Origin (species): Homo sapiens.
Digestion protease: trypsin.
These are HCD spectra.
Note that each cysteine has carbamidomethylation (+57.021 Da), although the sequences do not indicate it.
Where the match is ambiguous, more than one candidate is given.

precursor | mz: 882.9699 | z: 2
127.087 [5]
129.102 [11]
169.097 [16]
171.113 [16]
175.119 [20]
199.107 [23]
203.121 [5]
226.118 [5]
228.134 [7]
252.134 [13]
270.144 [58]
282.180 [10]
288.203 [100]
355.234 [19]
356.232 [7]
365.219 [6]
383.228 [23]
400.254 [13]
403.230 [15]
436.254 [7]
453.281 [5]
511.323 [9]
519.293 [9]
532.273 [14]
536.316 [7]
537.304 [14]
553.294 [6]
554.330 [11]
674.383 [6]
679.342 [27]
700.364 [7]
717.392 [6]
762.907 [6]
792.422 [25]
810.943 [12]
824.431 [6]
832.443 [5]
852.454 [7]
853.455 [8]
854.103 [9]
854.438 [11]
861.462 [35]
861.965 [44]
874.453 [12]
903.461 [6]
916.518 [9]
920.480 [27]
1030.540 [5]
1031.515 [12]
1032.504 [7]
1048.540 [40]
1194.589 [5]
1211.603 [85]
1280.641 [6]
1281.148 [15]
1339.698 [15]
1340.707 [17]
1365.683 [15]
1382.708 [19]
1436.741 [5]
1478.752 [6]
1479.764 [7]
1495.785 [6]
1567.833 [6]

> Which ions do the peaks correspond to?
y1 +R = 175.119, y2 +I = 288.203, y3 +D = 403.230, y4 +E = 532.273, y5 +F = 679.342, y6 +L = 792.422, y7 +Q = 920.480, y8 +Q = 1048.540, y9 +Y = 1211.603, y10 +K(+43.01) = 1382.708, y11 +L = 1495.785, y13(2+) +PA = 832.443, b2 +TP = 199.107, b3 +A = 270.144, b4 +L = 383.228, b5 +K(+43.01) = 554.330, b6 +Y = 717.392, y7-17 = 903.461, y8-18 = 1030.540, y8-17 = 1031.515, y9-17 = 1194.589, y10-17 = 1365.683, y11-17 = 1478.752, b3-18 = 252.134, b4-18 = 365.219, b5-18 = 536.316, b5-17 = 537.304, b6-17 = 700.364, a2 = 171.113, a4 = 355.234, precursor-17(2+) = 874.453, internal-PA = 169.097, internal-PAL = 282.180, internal-PALK(+43.01) = 453.281, internal-ALK(+43.01)Y = 519.293, y11-17 iso1 = 1479.764

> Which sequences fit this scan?
TPALK(+43.01)YQQLFEDIR
ID confidence: 0.99
Other contenders: none